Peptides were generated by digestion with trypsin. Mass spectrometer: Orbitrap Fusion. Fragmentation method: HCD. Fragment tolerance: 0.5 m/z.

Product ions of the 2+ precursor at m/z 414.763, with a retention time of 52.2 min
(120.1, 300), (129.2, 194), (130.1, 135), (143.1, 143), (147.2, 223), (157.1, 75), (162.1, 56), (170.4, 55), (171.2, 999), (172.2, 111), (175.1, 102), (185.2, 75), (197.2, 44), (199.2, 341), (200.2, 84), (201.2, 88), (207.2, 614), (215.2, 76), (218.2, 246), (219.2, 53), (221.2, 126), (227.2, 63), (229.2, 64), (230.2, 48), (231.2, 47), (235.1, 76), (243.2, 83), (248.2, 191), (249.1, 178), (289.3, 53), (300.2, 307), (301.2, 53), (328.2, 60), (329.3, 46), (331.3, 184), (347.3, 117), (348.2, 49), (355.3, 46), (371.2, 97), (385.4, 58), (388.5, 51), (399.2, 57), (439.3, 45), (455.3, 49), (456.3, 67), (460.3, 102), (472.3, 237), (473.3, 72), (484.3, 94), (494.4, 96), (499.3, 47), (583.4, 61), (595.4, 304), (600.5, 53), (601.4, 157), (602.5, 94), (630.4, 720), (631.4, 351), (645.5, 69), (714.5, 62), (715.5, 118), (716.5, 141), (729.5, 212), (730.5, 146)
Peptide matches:
1. VVGLELAK (near certain)
Modified residues: none | Molecular formula: C38H69N9O11 | Bond coverage: 6 of 7
Identified fragments: y1-H2O = 129.2, y1 = 147.2, a2 = 171.2, b2 = 199.2, y2-NH3 = 201.2, y2 = 218.2, y3 = 331.3, y4 = 460.3, a6 = 583.4, y6 = 630.4, y6 M+1 = 631.4, y7 = 729.5